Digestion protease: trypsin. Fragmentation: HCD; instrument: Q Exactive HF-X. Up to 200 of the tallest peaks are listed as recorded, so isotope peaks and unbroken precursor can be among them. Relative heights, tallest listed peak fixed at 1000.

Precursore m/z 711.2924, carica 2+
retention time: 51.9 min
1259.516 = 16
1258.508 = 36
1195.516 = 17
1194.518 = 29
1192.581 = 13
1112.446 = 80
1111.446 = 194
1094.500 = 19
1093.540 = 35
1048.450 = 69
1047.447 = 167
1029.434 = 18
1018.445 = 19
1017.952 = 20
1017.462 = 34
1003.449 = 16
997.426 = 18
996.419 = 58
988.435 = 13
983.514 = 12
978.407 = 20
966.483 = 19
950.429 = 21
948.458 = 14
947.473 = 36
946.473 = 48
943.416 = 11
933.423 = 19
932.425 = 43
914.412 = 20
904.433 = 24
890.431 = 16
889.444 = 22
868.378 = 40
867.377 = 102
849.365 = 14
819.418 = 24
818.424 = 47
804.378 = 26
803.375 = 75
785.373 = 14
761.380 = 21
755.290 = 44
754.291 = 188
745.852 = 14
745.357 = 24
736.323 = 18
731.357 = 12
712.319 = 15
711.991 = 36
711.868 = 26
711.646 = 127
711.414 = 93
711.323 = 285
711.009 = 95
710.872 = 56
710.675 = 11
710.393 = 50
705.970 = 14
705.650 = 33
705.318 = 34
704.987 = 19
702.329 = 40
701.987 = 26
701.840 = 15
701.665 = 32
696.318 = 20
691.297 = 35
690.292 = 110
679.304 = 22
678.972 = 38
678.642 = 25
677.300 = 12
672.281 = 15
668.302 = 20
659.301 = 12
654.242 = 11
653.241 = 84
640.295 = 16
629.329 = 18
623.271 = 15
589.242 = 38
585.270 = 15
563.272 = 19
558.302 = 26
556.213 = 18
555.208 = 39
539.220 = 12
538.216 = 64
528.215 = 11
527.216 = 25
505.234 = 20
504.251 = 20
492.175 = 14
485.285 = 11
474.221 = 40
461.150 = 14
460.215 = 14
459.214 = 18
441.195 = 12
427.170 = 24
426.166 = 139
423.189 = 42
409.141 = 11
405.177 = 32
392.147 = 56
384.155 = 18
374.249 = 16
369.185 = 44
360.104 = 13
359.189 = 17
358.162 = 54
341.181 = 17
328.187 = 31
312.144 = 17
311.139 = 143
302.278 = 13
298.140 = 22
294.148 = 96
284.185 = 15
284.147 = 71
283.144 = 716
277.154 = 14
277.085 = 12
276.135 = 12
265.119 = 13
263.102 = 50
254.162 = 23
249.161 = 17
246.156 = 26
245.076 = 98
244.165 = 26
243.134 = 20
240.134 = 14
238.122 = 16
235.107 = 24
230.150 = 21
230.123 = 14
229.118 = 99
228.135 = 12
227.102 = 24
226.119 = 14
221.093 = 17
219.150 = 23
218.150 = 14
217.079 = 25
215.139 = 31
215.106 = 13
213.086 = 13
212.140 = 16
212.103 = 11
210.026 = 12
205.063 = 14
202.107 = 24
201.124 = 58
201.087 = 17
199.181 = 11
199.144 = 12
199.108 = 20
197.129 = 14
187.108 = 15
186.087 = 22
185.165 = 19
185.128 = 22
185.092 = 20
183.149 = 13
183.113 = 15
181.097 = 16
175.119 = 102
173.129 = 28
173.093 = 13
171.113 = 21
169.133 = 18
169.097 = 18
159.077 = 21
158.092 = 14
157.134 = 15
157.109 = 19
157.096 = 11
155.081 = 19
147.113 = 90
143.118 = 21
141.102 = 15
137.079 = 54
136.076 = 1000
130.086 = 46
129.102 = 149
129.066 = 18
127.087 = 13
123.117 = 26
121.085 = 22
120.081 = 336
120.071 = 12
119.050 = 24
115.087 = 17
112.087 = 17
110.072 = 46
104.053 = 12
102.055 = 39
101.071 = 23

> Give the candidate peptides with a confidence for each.
YFDELTDDEM(ox)K, 99%

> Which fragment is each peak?
136.08: imm Y | 283.14: a2 | 120.08: imm F | 1111.45: y9 | 754.29: y6 | 1047.45: y9-CH4SO | 129.10: y1-H2O | 311.14: b2 | 426.17: b3 | 690.29: y6-CH4SO | 867.38: y7 | 245.08: int(DE) | 294.15: y2 | 147.11: y1 | 653.24: y5 | 1112.45: y9 isotope | 803.38: y7-CH4SO | 284.15: a2 isotope | 1048.45: y9-CH4SO isotope | 538.22: y4 | 996.42: y8 | 392.15: int(FDE) | 137.08: imm Y isotope | 358.16: int(DEL) | 263.10: int(FD) | 130.09: y1-NH3 | 755.29: y6 isotope | 932.43: y8-CH4SO | 423.19: y3 | 474.22: y4-CH4SO | 868.38: y7 isotope | 102.06: imm E | 555.21: b4 | 589.24: y5-CH4SO | 1258.51: y10 | 691.30: y6-CH4SO isotope | 405.18: y3-H2O | 215.14: int(LT) | 1194.52: y10-CH4SO | 804.38: y7-CH4SO isotope | 527.22: a4 | 427.17: b3 isotope | 235.11: int(FD-CO) | 121.09: imm F isotope | 230.15: y2-CH4SO | 978.41: y8-H2O | 243.13: int(EL) | 933.42: y8-CH4SO isotope | 997.43: y8 isotope | 556.21: b4 isotope | 1195.52: y10-CH4SO isotope | 359.19: y3-CH4SO | 312.14: b2 isotope | 1259.52: y10 isotope | 849.37: y7-H2O | 461.15: int(TDDE) | 197.13: int(LT-H2O) | 360.10: int(DDE) | 276.14: y2-H2O | 104.05: imm M | 277.09: int(EM(ox)) | 539.22: y4 isotope | 654.24: y5 isotope | 528.22: a4 isotope

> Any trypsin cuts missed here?
Count: 0.

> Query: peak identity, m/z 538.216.
The peak at m/z 538.216 is assigned to y4, which represents the last 4 residues (DEMK), charge 1+.

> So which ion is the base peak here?
The signal at m/z 136.076 corresponds to imm Y, namely the immonium ion of tyrosine.